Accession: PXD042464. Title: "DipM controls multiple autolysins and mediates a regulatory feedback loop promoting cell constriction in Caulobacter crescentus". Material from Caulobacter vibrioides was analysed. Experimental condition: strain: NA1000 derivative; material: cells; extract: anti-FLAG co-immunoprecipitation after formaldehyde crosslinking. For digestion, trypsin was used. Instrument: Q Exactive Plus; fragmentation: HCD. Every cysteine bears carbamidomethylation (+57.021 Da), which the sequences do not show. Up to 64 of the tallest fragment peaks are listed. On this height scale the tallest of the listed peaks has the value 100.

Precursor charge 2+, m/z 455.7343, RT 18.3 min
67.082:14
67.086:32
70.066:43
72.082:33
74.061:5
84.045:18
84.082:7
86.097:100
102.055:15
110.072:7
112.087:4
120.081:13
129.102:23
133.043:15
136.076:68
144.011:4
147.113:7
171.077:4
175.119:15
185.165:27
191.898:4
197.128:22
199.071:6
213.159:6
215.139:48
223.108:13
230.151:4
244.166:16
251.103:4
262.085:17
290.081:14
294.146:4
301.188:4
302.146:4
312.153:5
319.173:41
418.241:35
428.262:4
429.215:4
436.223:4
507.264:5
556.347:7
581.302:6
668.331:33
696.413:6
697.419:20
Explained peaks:
86.097: Imm-L/I
136.076: Imm-Y
215.139: a2
319.173: y3
418.241: y4
668.331: y6
72.082: Imm-V
84.045: Imm-E-H2O
102.055: a1
175.119: y1
223.108: int. SY-CO
581.302: y5
312.153: b3-H2O
251.103: int. SY
302.146: y3-NH3
112.087: Imm-R-NH3
Best hit: ELSYVGSR (99%)
Chemical formula: C39H63N11O14
Monoisotopic mass: 909.4556 Da
Precursor error: -1.7 ppm
Bonds covered: 5 of 7
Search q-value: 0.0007
Protein's organism: Caulobacter vibrioides